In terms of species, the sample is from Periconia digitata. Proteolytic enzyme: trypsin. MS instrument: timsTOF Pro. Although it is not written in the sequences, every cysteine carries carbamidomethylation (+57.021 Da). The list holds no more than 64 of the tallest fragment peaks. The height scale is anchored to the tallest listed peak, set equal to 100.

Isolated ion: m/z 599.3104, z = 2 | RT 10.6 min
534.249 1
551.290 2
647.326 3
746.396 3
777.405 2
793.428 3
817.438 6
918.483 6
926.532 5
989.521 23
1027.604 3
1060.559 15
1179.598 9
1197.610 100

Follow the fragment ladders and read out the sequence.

Since the precursor at m/z 599.3104 has charge 2+, its neutral mass is 1196.606 Da.

y series, read from the C-terminus, starting from water plus a proton (19.018):
y? 534.249: +515.231 = an unassigned stretch
y? 647.326: +113.077 = L/I
y? 746.396: +99.070 = V
y? 817.438: +71.042 = A
y? 918.483: +101.045 = T
y? 989.521: +71.038 = A
y? 1060.559: +71.038 = A
The gap from the last y ion to the whole peptide (MH+) is 137.05, which corresponds to H

That gives HAATAVL<515.231>; these steps do not settle the rest. Mass does not tell L from I, so L stands for either.

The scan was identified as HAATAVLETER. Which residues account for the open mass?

Gap 515.231 -> ETER (515.234)
Total: 1196.615 Da calculated, 1196.606 Da from the precursor.

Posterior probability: 0.99
Annotated peaks: y4 534.25, y5 647.33, y6 746.40, y7 817.44, y8 918.48, y9 989.52, y10 1060.56, b6 551.29, prec 1197.61